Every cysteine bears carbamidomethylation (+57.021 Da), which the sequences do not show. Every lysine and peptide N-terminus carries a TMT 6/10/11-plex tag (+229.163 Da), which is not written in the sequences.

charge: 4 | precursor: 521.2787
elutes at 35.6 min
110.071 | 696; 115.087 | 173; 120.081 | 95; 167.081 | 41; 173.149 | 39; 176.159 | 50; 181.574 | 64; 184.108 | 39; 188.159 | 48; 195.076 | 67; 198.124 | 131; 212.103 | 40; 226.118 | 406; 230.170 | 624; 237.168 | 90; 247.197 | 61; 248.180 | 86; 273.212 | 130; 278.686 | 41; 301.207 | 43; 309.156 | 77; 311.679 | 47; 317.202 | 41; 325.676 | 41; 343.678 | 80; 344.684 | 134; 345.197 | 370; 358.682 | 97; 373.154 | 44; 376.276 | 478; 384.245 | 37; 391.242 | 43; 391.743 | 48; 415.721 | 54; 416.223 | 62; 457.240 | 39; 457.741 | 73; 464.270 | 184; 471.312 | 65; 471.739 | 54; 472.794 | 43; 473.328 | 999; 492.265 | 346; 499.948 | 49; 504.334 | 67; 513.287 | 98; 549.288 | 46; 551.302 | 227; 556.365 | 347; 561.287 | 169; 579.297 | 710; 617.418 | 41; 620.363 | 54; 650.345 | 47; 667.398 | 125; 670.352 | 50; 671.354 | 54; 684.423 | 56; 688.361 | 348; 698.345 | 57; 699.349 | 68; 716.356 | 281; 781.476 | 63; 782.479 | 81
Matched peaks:
y1	376.276
y2	504.334
y3	617.418
b1	301.207
b2-CH4SO	384.245
b3-CH4SO	513.287
b4-CH4SO	650.345
a1	273.212
a3	549.288
imm H	110.071
imm F	120.081
tag ion	230.170
Top candidate: AM[Oxidation]EHFPNHQQLQK (0.70) or AMEHFPNH[Oxidation]QQLQK (0.15)
From protein: Protein zyg-11 homolog B (Zyg11b, Q3UFS0); Position in protein: 414-426; Species: Mus musculus; Measured neutral mass: 2081.086 Da

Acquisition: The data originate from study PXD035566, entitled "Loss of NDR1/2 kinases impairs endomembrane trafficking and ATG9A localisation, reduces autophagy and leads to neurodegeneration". The biological material was derived from Mus musculus. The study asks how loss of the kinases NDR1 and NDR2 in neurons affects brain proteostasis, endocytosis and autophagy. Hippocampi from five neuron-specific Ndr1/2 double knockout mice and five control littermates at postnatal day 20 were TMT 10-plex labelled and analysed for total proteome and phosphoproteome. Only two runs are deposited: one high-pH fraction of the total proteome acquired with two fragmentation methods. Recorded for this sample: strain: C57BL/6J background; material: hippocampus; time: postnatal day 20; extract: total proteome (phospho-enrichment flow-through), high-pH reversed-phase fraction; tmt mix: 5 control and 5 Ndr1/2 double knockout hippocampi; fraction: high-pH fraction 4. Proteins were proteolysed with trypsin. Setup: Orbitrap Eclipse, HCD.